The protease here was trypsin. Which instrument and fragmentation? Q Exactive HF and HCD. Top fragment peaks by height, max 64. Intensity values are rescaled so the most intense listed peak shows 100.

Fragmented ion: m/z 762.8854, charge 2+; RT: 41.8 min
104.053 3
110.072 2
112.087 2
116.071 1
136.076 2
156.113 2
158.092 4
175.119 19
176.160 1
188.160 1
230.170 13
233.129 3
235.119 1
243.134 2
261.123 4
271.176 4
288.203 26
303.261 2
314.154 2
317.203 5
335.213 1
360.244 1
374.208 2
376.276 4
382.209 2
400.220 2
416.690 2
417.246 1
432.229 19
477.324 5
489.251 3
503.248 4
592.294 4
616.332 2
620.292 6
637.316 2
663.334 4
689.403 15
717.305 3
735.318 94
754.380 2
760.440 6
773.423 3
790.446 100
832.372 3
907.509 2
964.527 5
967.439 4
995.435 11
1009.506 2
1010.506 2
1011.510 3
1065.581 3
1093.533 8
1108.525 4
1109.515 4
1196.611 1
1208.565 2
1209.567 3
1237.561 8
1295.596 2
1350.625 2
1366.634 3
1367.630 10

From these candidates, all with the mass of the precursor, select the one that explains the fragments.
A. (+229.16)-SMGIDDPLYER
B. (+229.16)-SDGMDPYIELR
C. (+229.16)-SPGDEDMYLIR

Option B. Looking at matched b and y ions, we get 4 for A, 15 for B and 6 for C.

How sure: 0.99
Fragment matches: 175.119: y1; 288.203: y2; 417.246: y3; 790.446: y6; 1093.533: y9; 1208.565: y10; 317.203: b1; 432.229: b2; 489.251: b3; 620.292: b4; 735.318: b5; 832.372: b6; 995.435: b7; 1108.525: b8; 1237.561: b9; 158.092: y1-NH3; 271.176: y2-NH3; 400.220: y3-NH3; 773.423: y6-NH3; 717.305: b5-H2O; 592.294: a4; 967.439: a7; 1209.567: a9; 233.129: PY-CO internal; 243.134: IE internal; 261.123: PY internal; 374.208: PYI internal; 503.248: PYIE internal; 616.332: PYIEL internal; 104.053: Imm-M; 112.087: Imm-R-NH3; 136.076: Imm-Y; 230.170: intact tag